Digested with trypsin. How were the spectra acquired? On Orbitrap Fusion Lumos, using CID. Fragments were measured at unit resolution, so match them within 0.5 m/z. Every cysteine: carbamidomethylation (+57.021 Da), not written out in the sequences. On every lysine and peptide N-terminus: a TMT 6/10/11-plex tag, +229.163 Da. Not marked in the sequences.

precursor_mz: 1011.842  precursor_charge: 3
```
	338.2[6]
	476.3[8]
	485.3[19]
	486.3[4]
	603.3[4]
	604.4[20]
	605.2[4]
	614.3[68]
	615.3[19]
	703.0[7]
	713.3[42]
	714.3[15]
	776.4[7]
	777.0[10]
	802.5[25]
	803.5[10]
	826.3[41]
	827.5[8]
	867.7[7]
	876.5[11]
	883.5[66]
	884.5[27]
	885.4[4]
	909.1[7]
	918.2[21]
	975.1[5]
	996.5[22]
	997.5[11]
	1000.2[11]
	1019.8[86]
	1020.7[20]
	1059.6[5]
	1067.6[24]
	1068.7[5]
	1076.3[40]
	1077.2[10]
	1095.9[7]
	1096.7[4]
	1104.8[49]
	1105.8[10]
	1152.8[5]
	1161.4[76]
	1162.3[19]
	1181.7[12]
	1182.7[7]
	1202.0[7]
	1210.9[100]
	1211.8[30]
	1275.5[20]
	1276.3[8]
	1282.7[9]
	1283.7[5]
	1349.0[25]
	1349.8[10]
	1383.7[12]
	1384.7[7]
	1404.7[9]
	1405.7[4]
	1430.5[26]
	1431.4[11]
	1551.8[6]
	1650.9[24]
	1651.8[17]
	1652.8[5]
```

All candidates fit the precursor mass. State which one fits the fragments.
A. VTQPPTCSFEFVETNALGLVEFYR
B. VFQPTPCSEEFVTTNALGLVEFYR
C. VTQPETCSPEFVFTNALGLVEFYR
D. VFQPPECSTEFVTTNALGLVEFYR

Candidate B, VFQPTPCSEEFVTTNALGLVEFYR.

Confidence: high, 99%
Matched peaks: 338.2 -> y2; 476.3 -> b2; 485.3 -> y3; 486.3 -> y3 iso1; 604.4 -> b3; 605.2 -> b3 iso1; 614.3 -> y4; 615.3 -> y4 iso1; 703.0 -> b10++; 713.3 -> y5; 714.3 -> y5 iso1; 776.4 -> b11++; 802.5 -> b5; 803.5 -> b5 iso1; 826.3 -> y6 or b12++; 876.5 -> b13++; 883.5 -> y7; 884.5 -> y7 iso1; 918.2 -> b14-H2O++; 975.1 -> b15-H2O++; 996.5 -> y8; 997.5 -> y8 iso1; 1019.8 -> b16++; 1059.6 -> b7; 1067.6 -> y9; 1068.7 -> y9 iso1; 1076.3 -> b17++; 1104.8 -> b18++; 1161.4 -> b19++; 1181.7 -> y10; 1182.7 -> y10 iso1; 1210.9 -> b20++; 1275.5 -> b21++ or b9; 1282.7 -> y11; 1283.7 -> y11 iso1; 1349.0 -> b22++; 1383.7 -> y12; 1384.7 -> y12 iso1; 1404.7 -> b10; 1405.7 -> b10 iso1; 1430.5 -> b23++; 1551.8 -> b11; 1650.9 -> b12; 1651.8 -> b12 iso1